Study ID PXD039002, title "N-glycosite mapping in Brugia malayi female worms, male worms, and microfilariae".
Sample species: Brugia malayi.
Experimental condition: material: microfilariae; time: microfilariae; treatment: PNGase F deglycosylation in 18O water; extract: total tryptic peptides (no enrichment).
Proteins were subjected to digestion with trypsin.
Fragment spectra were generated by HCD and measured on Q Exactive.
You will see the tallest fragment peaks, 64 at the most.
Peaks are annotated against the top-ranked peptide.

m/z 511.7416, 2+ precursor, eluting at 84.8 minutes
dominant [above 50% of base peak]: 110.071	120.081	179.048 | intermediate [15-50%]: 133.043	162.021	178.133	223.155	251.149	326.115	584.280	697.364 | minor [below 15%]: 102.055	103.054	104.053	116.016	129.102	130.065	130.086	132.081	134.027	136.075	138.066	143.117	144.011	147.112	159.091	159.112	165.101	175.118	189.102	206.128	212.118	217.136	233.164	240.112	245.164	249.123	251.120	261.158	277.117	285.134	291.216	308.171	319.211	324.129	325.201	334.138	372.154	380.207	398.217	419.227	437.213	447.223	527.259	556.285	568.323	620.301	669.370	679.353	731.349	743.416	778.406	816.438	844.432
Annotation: 179.048 (y1), 326.115 (y2), 251.149 (b2), 398.217 (b3), 527.259 (b4), 584.280 (b5), 697.364 (b6), 844.432 (b7), 380.207 (b3-H2O), 679.353 (b6-H2O), 223.155 (a2), 556.285 (a5), 669.370 (a6), 816.438 (a7), 233.164 (int IF-CO), 249.123 (int FE-CO), 261.158 (int IF), 277.117 (int FE), 334.138 (int FEG), 447.223 (int IFEG), 102.055 (imm E), 110.071 (imm H), 120.081 (imm F), 133.043 (imm C(cam))
Best candidate: HIFEGLFC[Carbamidomethyl] 99%
Modifications: carbamidomethylation on C8
Chemical formula: C48H67N11O12S
Error: -0.5 ppm
Cleavages seen: 6 of 7
Peptide ends: one end was not made by the enzyme